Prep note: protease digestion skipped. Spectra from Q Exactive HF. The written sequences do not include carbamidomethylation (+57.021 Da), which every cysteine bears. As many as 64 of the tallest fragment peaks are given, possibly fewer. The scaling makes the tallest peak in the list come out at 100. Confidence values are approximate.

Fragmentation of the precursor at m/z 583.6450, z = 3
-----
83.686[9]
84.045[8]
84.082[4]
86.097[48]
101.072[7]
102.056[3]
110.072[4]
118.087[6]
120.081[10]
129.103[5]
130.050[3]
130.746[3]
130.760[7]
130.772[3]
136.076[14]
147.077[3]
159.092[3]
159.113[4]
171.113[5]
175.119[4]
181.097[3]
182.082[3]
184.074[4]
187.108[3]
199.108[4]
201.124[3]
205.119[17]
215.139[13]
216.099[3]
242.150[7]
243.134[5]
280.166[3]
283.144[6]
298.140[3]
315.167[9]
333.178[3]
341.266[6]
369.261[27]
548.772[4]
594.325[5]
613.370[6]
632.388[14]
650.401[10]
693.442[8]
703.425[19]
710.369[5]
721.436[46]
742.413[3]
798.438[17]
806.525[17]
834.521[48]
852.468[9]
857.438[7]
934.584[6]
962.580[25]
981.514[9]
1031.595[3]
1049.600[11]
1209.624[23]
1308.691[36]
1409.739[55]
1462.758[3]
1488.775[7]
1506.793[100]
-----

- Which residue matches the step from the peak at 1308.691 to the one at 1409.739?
  Subtraction gives 101.048, which matches the residue mass of threonine (T) (101.048).

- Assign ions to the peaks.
  E-H2O immonium (84.045); L/I immonium (86.097); E immonium (102.056); Y immonium (136.076); internal PT-CO (171.113); y1 (175.119); internal PT-H2O (181.097); internal PT (199.108); internal TV (201.124); a2 (215.139); b2 (243.134); y9^2+ (548.772); y7 (852.468); y8 (981.514); y10 (1209.624); y11 (1308.691); y12 (1409.739); y13-H2O (1488.775); y13 (1506.793)

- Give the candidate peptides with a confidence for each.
  1) LEPTVIDEVRTGTYR | 99%

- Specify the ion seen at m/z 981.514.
  The identity of the m/z 981.514 peak is y8: the last 8 residues (EVRTGTYR), charge 1+.

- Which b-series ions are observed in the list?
  b2.